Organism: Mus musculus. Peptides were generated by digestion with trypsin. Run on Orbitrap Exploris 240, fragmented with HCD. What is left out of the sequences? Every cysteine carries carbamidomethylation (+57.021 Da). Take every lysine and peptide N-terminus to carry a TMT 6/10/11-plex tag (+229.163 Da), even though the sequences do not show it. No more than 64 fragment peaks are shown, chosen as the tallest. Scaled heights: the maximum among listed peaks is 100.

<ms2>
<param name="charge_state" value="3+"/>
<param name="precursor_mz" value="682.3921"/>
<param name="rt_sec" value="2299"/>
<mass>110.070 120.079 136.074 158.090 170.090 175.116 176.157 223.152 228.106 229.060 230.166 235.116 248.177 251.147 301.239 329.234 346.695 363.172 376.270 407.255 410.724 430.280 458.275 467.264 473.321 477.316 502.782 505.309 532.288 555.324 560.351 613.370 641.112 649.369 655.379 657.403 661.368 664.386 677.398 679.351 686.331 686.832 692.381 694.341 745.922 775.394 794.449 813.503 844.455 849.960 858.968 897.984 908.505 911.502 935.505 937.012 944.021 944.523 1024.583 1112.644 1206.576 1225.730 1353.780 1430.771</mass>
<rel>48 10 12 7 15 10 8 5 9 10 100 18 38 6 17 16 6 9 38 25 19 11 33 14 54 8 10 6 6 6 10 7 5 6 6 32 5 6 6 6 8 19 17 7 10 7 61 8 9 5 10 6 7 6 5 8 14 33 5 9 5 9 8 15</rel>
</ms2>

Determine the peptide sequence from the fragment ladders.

Charge 3+ and m/z 682.3921 put the neutral mass of the precursor at 2044.154 Da.

In the y series, reading runs from the C-terminus and begins at water plus a proton (19.018):
y1 376.270: +357.252 = K(+229.16)
y2 473.321: +97.051 = P
y3 560.351: +87.030 = S
y4 657.403: +97.052 = P
y5 813.503: +156.100 = R
y? 1112.644: +299.141 = a stretch of undetermined residues
y? 1225.730: +113.086 = L/I
y? 1353.780: +128.050 = Q
Spacing between the final y ion and MH+: 691.38 = a stretch of undetermined residues

b series, N-terminal end first, starting from the mass of a proton (1.007):
b1 329.234: +328.227 = V with the terminal +229.16
b2 458.275: +129.041 = E
b3 555.324: +97.049 = P
b4 692.381: +137.057 = H

What the steps support is VEPHQL(299.141 Da)RPSPK; they leave the rest open. Read L as L or I.

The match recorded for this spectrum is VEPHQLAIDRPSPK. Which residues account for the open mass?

299.141 Da is AID, whose residues add up to 299.148.
The whole peptide comes to 2044.184 Da, against 2044.154 measured.

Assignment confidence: confident
Identified fragments: immonium H = 110.070, cleaved tag = 230.166, int PH = 235.116, a1 = 301.239, b1 = 329.234, b4++ = 346.695, int PHQ = 363.172, y1 = 376.270, y5++ = 407.255, b5++ = 410.724, a2 = 430.280, b2 = 458.275, b6++ = 467.264, y2 = 473.321, b7++ = 502.782, b3 = 555.324, y3 = 560.351, y9++ = 613.370, y4 = 657.403, a4 = 664.386, y10++ = 677.398, b4 = 692.381, y11++ = 745.922, y12++ = 794.449, y5 = 813.503, y13-H2O++ = 849.960, y13++ = 858.968, y6-NH3 = 911.502, y7-NH3 = 1024.583, y8 = 1112.644, y9 = 1225.730, y10 = 1353.780